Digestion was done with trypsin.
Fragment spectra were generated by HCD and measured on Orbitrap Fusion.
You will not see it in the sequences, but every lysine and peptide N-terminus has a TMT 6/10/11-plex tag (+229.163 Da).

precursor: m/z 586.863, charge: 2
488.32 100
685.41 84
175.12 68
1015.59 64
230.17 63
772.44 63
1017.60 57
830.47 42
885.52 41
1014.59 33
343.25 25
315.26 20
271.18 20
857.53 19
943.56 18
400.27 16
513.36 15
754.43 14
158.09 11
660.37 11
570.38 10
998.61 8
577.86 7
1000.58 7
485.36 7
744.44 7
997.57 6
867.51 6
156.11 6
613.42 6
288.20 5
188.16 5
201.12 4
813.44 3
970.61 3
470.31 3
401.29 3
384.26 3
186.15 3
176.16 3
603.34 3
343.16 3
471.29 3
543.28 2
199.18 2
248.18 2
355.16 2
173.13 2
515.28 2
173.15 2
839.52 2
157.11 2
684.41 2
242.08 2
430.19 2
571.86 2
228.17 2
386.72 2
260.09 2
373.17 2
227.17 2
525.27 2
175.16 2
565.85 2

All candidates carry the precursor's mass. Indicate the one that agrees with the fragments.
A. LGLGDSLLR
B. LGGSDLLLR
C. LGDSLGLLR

Result: A, LGLGDSLLR.

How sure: confident, 99%
Peak labels:
mz,ion
157.11,y1-H2O
158.09,y1-NH3
173.13,internal SL-CO
175.12,y1
199.18,internal LL-CO
201.12,internal SL
227.17,internal LL
230.17,cleaved tag
242.08,internal GDS-H2O
260.09,internal GDS
271.18,y2-NH3
288.20,y2
315.26,a1
343.16,internal GLGD
343.25,b1
373.17,internal LGDS
384.26,y3-NH3
400.27,b2
401.29,y3
470.31,y4-H2O
471.29,y4-NH3
485.36,a3
488.32,y4
513.36,b3
570.38,b4
577.86,p-H2O++
603.34,y5
660.37,y6
685.41,b5
744.44,a6
754.43,b6-H2O
772.44,b6
813.44,y8-NH3
830.47,y8
857.53,a7
867.51,b7-H2O
885.52,b7
970.61,a8
998.61,b8